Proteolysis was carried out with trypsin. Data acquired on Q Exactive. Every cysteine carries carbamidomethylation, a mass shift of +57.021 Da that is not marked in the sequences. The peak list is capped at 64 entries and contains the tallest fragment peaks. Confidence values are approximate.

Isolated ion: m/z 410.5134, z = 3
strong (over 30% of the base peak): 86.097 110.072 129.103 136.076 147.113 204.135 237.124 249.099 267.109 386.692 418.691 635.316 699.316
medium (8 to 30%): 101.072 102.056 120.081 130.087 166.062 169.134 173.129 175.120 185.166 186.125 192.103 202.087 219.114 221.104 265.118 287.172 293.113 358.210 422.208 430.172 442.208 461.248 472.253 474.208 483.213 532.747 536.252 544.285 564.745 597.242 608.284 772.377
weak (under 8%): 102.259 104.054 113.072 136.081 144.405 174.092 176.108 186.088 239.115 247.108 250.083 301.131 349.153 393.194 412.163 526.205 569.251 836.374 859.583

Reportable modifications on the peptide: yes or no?
Yes, it is modified: oxidation on M8.

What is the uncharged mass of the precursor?
M = (m/z − 1.00728) × 3 = 1228.518 Da.

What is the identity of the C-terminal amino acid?
K (lysine).

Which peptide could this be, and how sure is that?
  TYEHYNAM(ox)GK | firm

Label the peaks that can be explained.
imm(E) 102.056, imm(M) 104.054, imm(H) 110.072, y1-18 129.103, y1-17 130.087, imm(Y) 136.076, y1 147.113, int NA 186.088, y2-18 186.125, y2 204.135, a2 237.124, int EH-28 239.115, b2-18 247.108, int EH-18 249.099, b2 265.118, int EH 267.109, y3-64 287.172, int YE 293.113, int HY 301.131, int YNA 349.153, y4-64 358.210, y7-64^2 386.692, int YEH-18 412.163, y7^2 418.691, y4 422.208, int YEH 430.172, y5-64 472.253, y8-18^2 474.208, y8^2 483.213, y9-64^2 532.747, y5 536.252, y9^2 564.745, y6-64 635.316, y6 699.316, y7-64 772.377, y7 836.374

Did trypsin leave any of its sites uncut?
It has none.

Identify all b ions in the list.
b2.

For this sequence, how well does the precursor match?
The error is +0.1 ppm, given a calculated m/z of 410.5134.